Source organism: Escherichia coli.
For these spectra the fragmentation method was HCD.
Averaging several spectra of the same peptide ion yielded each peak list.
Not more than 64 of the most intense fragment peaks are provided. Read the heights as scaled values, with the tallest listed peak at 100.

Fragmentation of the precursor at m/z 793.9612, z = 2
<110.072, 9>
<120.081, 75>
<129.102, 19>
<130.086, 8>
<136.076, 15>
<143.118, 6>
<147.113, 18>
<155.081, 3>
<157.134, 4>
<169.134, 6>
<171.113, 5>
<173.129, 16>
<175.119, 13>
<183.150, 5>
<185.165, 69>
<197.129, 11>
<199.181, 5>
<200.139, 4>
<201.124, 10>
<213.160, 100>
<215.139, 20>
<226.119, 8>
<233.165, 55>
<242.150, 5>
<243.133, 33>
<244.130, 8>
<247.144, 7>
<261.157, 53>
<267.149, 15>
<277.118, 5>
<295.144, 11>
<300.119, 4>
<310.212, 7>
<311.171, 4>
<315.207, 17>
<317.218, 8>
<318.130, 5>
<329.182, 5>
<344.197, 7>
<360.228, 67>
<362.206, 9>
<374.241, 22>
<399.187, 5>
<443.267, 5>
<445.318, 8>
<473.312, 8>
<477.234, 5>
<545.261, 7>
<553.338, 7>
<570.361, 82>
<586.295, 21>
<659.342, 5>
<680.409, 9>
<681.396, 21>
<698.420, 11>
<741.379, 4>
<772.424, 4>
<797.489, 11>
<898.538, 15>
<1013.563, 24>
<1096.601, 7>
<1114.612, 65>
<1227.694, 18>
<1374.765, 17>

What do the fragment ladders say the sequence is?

The precursor m/z of 793.9612 at charge 2+ translates to a neutral mass of 1585.908 Da.

y fragments, read from the C-terminus, starting with one water and one proton (19.018):
y1 147.113: +128.095 = K
y2 261.157: +114.044 = N
y3 374.241: +113.084 = L/I
y5 570.361: +196.120 = maybe P + V; order not shown
y6 698.420: +128.059 = Q
y7 797.489: +99.069 = V
y8 898.538: +101.049 = T
y9 1013.563: +115.025 = D
y11 1227.694: +214.131 = maybe L/I + T; order not shown
y12 1374.765: +147.071 = F
What remains between the final y ion and the whole peptide (MH+)? 212.15 = maybe L/I + V; order not shown

From a start of one proton (1.007), the b ions read from the N-terminal end:
b2 213.160: +212.153 = maybe L/I + V; order not shown
b3 360.228: +147.068 = F
b4 473.312: +113.084 = L/I
b ion 1114.612: +641.300 = unidentified residues

Given the precursor mass, the b ion at 473.312 and the y ion at 1013.563 break bonds that are 101.05 apart: T
Given the precursor mass, the b ion at 1114.612 and the y ion at 570.361 break bonds that are 97.05 apart: P
Given the precursor mass, the b ion at 1114.612 and the y ion at 374.241 break bonds that are 99.07 apart: V

Together the steps give [212.153]FLTDTVQPVLNK, with each open stretch written as its mass. Each L may be isoleucine.

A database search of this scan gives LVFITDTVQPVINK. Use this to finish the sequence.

212.153: LV, 212.152 by calculation
The peptide's calculated mass is 1585.908 Da.

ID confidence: 99%
Ions assigned: 147.113 [y1]; 261.157 [y2]; 374.241 [y3]; 570.361 [y5]; 698.420 [y6]; 797.489 [y7]; 898.538 [y8]; 1013.563 [y9]; 1227.694 [y11]; 1374.765 [y12]; 213.160 [b2]; 360.228 [b3]; 473.312 [b4]; 1114.612 [b10]; 129.102 [y1-H2O]; 130.086 [y1-NH3]; 244.130 [y2-NH3]; 553.338 [y5-NH3]; 681.396 [y6-NH3]; 772.424 [b7-H2O]; 1096.601 [b10-H2O]; 185.165 [a2]; 445.318 [a4]; 169.134 [internal-PV-CO]; 173.129 [internal-TV-CO]; 197.129 [internal-PV]; 201.124 [internal-TV]; 215.139 [internal-IT]; 226.119 [internal-QP]; 247.144 [internal-VF]; 300.119 [internal-TDT-H2O]; 310.212 [internal-PVI]; 311.171 [internal-TVQ-H2O]; 318.130 [internal-TDT]; 329.182 [internal-TVQ]; 344.197 [internal-FIT-H2O]; 362.206 [internal-FIT]; 477.234 [internal-FITD]; 120.081 [imm(F)]